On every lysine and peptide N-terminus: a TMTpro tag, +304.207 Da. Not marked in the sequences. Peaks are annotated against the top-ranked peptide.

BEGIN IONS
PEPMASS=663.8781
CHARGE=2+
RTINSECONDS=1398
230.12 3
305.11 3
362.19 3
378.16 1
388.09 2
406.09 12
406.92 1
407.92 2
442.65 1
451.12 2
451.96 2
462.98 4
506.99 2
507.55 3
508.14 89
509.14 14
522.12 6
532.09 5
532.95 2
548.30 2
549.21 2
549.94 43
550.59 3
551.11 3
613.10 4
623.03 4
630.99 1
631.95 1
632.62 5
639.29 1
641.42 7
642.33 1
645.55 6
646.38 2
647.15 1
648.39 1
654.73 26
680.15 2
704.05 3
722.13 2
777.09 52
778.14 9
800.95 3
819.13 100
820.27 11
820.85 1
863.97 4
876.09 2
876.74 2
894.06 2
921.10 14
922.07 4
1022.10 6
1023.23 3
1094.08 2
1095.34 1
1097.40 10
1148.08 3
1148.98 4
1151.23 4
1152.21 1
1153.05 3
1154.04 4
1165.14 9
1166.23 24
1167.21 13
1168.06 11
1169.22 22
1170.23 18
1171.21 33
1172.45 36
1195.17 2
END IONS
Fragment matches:
* 406.09 = b1
* 406.92 = b1 M+1
* 462.98 = b2
* 508.14 = y2
* 509.14 = y2 M+1
* 522.12 = a3
* 532.09 = b3-H2O
* 532.95 = b3-H2O M+1
* 549.94 = b3
* 623.03 = y3
* 654.73 = p-H2O++
* 704.05 = b5
* 777.09 = y5
* 778.14 = y5 M+1
* 819.13 = b6
* 820.27 = b6 M+1
* 876.09 = b7
* 921.10 = y7
* 922.07 = y7 M+1
Peptide candidates:
  TGSPGDGK, 99%
Chemical formula: C44[13C]14H97N11[15N]4O19 | Monoisotopic mass: 1325.7436 Da | Error: -1.5 ppm | Bond coverage: 6 of 7 | Residues whose order the peaks leave open: P4-G5

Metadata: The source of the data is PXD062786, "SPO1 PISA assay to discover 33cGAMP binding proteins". Biological source: Bacillus phage SPO1. Sample conditions: material: phage-infected cell lysate; extract: soluble protein after heat treatment (PISA); multiplexed conditions: buffer control, 3′3′-cGAMP 200 µM, 3′3′-cGG 200 µM; heat gradient 48–58 °C. Proteins were subjected to digestion with trypsin. Tandem mass spectra were obtained on Orbitrap Eclipse by means of CID fragmentation. Expect fragment mass errors of up to 0.5 m/z.